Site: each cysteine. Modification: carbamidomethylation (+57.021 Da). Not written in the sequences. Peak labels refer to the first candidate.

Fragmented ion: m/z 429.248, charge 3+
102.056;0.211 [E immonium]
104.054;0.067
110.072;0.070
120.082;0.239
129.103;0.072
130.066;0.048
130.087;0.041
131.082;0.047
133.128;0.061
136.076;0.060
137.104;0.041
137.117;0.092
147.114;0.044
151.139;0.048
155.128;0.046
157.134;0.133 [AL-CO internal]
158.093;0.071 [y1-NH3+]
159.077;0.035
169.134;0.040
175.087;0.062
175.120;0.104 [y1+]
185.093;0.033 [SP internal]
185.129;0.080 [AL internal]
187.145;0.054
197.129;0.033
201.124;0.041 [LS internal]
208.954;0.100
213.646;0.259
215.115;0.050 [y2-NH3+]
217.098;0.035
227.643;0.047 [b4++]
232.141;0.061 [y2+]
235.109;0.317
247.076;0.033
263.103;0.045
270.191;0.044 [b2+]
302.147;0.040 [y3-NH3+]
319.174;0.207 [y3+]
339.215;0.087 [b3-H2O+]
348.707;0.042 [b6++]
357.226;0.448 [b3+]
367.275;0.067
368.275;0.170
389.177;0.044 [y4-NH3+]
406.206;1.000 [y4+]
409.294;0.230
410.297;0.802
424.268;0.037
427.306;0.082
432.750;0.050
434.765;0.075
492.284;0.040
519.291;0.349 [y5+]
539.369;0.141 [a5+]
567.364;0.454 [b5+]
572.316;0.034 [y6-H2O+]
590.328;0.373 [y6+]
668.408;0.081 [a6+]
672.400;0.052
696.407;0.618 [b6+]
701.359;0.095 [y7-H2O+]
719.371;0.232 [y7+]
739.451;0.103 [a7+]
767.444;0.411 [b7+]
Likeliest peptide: RLSPLEALSSGR
How sure: 99%
Formula: C54H96N18O18 | Calculated monoisotopic mass: 1284.7150 Da | Matched intensity: 61% | Residues the ladder does not order: R1-L2

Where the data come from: The sample was prepared from Homo sapiens. The sample: extract: whole proteome; method: triplex SILAC (light/medium/heavy), basic reversed-phase fractionation, Q Exactive; silac mix: light DMSO, medium lenalidomide 1 uM, heavy lenalidomide 10 uM; fraction: 14. The peptides result from digestion with trypsin. Fragmentation = HCD.